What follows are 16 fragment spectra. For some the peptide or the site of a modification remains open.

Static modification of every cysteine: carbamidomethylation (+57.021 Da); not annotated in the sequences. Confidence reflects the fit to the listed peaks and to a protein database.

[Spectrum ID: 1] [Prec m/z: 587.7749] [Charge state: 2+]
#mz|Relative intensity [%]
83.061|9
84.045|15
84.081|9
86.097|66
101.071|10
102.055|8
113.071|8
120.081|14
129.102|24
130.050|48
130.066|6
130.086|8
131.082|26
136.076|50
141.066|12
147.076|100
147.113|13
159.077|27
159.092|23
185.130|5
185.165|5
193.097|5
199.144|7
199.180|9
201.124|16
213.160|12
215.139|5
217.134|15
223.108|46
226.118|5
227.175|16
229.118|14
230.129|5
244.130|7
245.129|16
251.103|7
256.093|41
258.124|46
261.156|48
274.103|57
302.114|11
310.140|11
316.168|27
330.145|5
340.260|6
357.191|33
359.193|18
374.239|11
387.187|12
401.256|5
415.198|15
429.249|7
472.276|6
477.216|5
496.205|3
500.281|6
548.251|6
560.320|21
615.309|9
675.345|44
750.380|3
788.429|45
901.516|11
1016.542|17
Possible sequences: unidentified

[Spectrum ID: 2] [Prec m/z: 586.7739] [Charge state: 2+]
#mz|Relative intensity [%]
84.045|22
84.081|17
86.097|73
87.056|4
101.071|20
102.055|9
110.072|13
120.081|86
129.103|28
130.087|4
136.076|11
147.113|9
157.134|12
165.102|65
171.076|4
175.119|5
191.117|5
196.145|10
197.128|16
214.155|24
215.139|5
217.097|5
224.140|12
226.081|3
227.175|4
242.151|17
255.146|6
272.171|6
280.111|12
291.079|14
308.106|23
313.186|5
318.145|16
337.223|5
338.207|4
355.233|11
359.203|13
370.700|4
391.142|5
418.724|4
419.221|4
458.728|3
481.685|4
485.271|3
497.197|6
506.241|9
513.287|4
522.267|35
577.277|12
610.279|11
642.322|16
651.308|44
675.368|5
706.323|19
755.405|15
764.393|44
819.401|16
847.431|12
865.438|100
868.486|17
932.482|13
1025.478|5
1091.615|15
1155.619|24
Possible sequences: none found

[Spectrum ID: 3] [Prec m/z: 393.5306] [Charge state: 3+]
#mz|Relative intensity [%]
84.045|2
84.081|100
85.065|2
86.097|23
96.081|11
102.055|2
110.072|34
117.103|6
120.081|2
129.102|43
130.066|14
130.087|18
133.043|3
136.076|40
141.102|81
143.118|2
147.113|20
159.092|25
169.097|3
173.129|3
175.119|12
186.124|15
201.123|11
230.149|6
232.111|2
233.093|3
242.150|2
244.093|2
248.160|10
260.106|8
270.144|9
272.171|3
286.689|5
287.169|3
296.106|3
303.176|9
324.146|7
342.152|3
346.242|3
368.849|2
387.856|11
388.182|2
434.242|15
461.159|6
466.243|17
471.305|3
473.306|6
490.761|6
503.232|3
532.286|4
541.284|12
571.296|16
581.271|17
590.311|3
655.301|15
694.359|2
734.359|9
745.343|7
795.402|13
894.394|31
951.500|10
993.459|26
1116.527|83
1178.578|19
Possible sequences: no confident match

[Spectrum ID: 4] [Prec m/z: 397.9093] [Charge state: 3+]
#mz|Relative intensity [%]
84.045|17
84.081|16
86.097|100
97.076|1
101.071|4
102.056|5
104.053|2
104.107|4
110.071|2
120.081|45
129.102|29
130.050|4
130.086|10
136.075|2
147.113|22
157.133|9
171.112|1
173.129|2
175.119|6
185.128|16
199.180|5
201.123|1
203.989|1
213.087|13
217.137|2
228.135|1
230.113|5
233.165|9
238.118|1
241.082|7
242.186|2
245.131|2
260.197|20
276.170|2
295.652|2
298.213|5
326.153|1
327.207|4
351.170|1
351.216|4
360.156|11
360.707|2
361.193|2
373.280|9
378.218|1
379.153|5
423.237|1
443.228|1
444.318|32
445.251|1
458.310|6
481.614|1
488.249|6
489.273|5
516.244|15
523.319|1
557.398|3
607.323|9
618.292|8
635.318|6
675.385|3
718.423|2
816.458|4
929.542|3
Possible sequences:
#1 FKPDFIALLK [98%]
Molecular formula: C60H94N12O13; Monoisotopic mass: 1190.7063 Da; Species: Nematostella vectensis
Annotation:
147.113  y1+
260.197  y2+
373.280  y3+
444.318  y4+
557.398  y5+
276.170  b2+
488.249  b4+
635.318  b5+
129.102  y1-H2O+
130.086  y1-NH3+
242.186  y2-H2O+
618.292  b5-NH3+
607.323  a5+
157.133  int(IA-CO)
185.128  int(IA)
213.087  int(PD)
298.213  int(IAL)
360.156  int(PDF)
84.081  imm(K-NH3)
86.097  imm(L/I)
120.081  imm(F)

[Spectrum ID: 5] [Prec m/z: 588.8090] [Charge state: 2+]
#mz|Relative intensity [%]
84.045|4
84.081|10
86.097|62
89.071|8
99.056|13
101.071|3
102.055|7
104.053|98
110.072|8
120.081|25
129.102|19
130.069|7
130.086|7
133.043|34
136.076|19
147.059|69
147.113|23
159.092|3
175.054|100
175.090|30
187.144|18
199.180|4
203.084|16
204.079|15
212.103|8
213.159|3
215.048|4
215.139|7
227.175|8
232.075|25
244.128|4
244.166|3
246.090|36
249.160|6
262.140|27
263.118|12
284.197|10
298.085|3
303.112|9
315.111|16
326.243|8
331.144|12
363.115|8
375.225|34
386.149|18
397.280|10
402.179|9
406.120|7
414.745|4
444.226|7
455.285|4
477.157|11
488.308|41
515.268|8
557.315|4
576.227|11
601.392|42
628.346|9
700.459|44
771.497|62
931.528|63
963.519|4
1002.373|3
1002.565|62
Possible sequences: not identified

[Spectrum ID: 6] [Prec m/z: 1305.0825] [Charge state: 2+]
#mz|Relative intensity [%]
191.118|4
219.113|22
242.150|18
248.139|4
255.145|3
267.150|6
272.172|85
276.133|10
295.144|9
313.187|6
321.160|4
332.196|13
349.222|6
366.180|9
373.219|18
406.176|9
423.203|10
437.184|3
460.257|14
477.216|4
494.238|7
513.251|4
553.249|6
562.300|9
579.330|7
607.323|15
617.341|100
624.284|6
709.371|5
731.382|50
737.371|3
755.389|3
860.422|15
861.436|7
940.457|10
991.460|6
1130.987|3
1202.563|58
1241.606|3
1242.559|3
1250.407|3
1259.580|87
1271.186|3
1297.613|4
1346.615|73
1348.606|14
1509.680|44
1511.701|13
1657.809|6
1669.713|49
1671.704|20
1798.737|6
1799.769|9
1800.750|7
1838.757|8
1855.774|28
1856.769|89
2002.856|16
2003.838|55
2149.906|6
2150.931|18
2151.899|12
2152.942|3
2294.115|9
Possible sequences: not identified

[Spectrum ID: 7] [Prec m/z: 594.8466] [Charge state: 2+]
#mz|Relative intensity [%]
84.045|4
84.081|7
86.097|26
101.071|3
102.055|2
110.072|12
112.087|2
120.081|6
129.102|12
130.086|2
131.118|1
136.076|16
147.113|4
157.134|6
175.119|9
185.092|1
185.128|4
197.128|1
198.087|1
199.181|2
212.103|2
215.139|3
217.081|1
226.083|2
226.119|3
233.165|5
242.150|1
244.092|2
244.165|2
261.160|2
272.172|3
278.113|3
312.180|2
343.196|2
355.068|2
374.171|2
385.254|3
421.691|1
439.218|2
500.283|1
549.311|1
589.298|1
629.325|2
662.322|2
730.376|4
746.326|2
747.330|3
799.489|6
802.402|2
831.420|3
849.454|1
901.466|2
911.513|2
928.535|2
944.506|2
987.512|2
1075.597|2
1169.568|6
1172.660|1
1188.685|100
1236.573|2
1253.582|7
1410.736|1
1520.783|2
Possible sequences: unidentified

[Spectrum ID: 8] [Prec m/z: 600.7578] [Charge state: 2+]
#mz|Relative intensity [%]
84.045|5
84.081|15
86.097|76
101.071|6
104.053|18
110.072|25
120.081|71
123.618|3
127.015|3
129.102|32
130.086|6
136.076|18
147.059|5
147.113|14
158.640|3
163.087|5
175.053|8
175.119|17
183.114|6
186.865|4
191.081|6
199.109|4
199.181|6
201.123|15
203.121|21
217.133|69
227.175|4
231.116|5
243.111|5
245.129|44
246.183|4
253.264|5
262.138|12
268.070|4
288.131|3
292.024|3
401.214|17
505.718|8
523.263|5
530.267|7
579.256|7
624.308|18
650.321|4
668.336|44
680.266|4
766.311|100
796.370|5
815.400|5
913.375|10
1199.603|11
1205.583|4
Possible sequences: not identified

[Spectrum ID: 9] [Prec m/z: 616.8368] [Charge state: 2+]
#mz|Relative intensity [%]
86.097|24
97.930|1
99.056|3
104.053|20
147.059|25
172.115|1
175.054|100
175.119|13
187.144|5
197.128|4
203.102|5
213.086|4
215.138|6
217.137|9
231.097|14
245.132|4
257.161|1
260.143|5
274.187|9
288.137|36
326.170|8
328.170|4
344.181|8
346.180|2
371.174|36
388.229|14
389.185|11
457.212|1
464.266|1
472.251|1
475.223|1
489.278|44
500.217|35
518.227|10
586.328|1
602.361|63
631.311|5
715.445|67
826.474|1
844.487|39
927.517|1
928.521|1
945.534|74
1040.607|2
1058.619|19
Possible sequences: no reliable match

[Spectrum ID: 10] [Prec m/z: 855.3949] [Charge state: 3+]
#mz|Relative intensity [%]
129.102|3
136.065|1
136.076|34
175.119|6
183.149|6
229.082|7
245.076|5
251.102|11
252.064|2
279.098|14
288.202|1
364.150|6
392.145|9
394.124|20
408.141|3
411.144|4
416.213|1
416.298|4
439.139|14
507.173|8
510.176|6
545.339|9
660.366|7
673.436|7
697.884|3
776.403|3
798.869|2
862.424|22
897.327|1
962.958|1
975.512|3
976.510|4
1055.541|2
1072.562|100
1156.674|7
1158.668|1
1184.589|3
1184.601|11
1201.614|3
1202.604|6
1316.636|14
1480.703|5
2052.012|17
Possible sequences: no confident match

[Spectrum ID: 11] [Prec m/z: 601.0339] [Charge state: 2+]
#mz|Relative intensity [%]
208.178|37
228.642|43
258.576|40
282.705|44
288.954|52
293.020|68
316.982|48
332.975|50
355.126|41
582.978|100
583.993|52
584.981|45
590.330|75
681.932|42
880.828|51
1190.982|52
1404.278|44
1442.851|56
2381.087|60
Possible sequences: no confident match

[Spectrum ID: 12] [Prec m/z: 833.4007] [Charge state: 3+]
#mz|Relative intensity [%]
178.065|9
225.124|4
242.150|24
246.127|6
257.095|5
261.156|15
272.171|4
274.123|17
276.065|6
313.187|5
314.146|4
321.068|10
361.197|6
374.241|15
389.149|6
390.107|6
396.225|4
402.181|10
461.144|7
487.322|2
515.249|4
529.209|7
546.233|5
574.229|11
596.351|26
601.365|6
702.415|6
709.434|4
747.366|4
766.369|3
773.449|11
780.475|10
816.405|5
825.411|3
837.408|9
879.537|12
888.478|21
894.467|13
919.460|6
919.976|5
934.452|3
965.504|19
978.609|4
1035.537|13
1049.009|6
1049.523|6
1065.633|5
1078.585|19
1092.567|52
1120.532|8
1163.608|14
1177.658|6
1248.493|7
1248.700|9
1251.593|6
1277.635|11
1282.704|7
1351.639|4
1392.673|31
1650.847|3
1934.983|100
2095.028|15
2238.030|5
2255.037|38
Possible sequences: none found

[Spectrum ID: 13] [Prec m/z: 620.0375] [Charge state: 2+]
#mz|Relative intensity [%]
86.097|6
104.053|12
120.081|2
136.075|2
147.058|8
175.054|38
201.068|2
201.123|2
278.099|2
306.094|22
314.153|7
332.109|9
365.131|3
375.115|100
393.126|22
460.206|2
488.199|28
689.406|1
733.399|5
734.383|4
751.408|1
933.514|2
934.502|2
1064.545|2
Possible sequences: no peptide assigned

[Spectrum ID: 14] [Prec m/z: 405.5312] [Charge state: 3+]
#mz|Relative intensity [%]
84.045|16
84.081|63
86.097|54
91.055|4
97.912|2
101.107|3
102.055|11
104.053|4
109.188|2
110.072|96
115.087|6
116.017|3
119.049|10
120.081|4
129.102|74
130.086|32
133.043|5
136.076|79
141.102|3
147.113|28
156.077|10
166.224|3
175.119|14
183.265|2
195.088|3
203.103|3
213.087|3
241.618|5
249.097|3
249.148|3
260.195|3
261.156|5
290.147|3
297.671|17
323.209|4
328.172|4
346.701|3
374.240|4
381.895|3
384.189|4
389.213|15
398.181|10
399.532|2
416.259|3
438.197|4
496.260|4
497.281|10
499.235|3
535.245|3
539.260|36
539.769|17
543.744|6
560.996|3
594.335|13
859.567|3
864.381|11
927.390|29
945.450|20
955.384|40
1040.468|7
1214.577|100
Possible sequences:
#1 HGMRPSECLK [90%]
Molecular formula: C49H83N17O15S2; Monoisotopic mass: 1213.5696 Da; Species: Nematostella vectensis
Annotation:
147.113  y1+
260.195  y2+
539.260  y9++
195.088  b2+
241.618  b4++
290.147  b5++
398.181  b7++
955.384  b8+
129.102  y1-H2O+
130.086  y1-NH3+
927.390  a8+
399.532  precursor-H2O+++
1214.577  precursor+
84.045  imm(E-H2O)
84.081  imm(K-NH3)
86.097  imm(L/I)
101.107  imm(K)
102.055  imm(E)
104.053  imm(M)
110.072  imm(H)
133.043  imm(C(cam))

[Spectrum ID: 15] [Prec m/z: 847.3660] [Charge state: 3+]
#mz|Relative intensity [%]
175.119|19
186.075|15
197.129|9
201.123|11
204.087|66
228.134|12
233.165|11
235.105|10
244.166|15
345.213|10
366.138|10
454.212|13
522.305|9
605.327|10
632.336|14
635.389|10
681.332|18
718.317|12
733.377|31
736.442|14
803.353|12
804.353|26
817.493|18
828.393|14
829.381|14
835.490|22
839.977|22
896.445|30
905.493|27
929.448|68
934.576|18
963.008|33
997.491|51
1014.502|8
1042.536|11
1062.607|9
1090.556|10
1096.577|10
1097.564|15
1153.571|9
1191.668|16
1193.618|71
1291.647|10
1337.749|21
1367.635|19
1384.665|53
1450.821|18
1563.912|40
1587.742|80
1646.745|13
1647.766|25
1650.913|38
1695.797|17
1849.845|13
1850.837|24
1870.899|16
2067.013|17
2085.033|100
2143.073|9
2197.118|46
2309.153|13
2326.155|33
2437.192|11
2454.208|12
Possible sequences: unidentified

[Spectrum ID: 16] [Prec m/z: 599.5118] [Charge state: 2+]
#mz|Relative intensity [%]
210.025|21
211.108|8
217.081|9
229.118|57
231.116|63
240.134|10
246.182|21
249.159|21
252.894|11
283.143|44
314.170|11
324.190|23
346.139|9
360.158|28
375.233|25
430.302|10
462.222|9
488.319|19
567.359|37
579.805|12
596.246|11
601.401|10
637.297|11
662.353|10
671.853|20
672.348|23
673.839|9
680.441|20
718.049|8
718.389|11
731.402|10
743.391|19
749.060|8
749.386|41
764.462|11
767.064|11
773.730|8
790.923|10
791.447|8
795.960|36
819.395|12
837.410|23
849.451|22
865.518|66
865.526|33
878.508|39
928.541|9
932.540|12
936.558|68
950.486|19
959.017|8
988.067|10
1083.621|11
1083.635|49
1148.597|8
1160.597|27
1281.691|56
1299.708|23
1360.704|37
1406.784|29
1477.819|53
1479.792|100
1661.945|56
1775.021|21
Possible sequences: no peptide assigned

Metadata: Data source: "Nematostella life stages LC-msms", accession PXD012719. The sample derives from Nematostella vectensis. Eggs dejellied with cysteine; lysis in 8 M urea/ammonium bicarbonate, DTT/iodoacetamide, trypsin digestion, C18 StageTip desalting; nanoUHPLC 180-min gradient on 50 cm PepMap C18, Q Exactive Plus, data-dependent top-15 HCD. The enzyme used for digestion was trypsin. Note that fragments of known charge are reported as if singly charged.